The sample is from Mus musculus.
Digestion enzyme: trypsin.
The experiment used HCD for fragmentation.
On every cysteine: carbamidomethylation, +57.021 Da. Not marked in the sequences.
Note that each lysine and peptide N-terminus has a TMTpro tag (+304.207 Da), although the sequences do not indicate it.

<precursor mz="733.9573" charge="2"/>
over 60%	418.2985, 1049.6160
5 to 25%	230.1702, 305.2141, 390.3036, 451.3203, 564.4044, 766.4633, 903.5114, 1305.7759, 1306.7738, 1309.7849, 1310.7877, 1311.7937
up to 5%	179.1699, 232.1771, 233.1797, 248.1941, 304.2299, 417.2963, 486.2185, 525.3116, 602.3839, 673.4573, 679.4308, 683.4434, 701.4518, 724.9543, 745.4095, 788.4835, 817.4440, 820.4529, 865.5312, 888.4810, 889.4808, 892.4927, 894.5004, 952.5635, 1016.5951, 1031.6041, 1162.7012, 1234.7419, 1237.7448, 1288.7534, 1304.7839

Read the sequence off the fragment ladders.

With m/z 733.9573 and charge 2+, the precursor has a neutral mass of 1465.900 Da.

From the C-terminus, the y series, with water plus one proton (19.018) as its origin:
y1 451.3203: +432.3025 = K(+304.21)
y2 564.4044: +113.0841 = L/I
y3 679.4308: +115.0264 = D
y4 766.4633: +87.0325 = S
y5 865.5312: +99.0679 = V
y6 952.5635: +87.0323 = S
y7 1049.6160: +97.0525 = P
Last y ion to MH+: 417.29 = L/I with the terminal +304.21

b fragments, read from the N-terminus, starting with one proton (1.007):
b1 418.2985: +417.2912 = L/I with the terminal +304.21
b3 602.3839: +184.0854 = perhaps P + S (order unknown)
b4 701.4518: +99.0679 = V
b5 788.4835: +87.0317 = S
b6 903.5114: +115.0279 = D
b7 1016.5951: +113.0837 = L/I
Whole peptide (MH+, less water) minus the last b ion: 432.30 = K(+304.21)

The matched peptide is IPSVSDLK, calculated mass 1465.900 Da. Caveat: nothing in these steps tells L from I.

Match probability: 99%
Fragment matches:
* 305.2141 = intact tag
* 390.3036 = a1
* 418.2985 = b1
* 451.3203 = y1
* 486.2185 = PSVSD internal
* 525.3116 = y7^2
* 564.4044 = y2
* 602.3839 = b3
* 673.4573 = a4
* 679.4308 = y3
* 683.4434 = b4-H2O
* 701.4518 = b4
* 724.9543 = precursor-H2O^2
* 766.4633 = y4
* 788.4835 = b5
* 865.5312 = y5
* 903.5114 = b6
* 952.5635 = y6
* 1016.5951 = b7
* 1031.6041 = y7-H2O
* 1049.6160 = y7